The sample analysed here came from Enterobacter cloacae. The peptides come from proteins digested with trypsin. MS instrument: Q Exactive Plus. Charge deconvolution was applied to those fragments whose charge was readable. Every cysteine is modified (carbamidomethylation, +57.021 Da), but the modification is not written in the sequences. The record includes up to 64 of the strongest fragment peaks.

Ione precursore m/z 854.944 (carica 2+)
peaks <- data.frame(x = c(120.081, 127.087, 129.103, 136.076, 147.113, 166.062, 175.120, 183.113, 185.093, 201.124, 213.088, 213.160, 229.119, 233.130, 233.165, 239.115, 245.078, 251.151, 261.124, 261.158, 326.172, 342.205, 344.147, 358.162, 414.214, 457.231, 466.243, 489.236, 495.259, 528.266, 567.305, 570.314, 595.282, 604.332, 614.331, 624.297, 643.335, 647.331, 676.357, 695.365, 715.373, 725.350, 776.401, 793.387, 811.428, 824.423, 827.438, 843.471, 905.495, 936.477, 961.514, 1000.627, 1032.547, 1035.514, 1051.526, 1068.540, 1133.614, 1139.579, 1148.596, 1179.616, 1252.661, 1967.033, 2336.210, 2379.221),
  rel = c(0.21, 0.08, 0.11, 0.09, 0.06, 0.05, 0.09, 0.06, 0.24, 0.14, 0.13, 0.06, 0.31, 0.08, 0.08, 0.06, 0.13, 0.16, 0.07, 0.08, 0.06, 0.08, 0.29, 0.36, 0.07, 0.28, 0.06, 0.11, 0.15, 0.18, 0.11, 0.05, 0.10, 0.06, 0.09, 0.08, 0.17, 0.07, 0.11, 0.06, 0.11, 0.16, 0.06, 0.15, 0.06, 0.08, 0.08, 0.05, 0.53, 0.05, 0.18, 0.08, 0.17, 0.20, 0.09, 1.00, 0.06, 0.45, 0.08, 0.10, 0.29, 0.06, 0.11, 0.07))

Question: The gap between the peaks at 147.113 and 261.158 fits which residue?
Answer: The peaks are 114.045 apart, matching asparagine (N) with residue mass 114.043.

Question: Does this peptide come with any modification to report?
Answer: Negative.

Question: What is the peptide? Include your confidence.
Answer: IDEVLAPFVTESFNK
Reliability: 0.99
Other contenders: none

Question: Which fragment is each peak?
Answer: 147.113 (y_1) | 261.158 (y_2) | 495.259 (y_4) | 624.297 (y_5) | 725.350 (y_6) | 824.423 (y_7) | 1068.540 (y_9) | 1139.579 (y_10) | 1252.661 (y_11) | 229.119 (b_2) | 358.162 (b_3) | 457.231 (b_4) | 570.314 (b_5) | 129.103 (y_1-18) | 201.124 (a_2) | 213.160 (VL internal) | 245.078 (DE internal) | 342.205 (EVL internal) | 344.147 (DEV internal) | 120.081 (imm(F))

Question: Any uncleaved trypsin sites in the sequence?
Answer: None.

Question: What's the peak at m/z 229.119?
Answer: m/z 229.119 corresponds to b_2, i.e. the first 2 residues (ID), charge 1+.

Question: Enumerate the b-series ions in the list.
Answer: b2, b3, b4 and b5.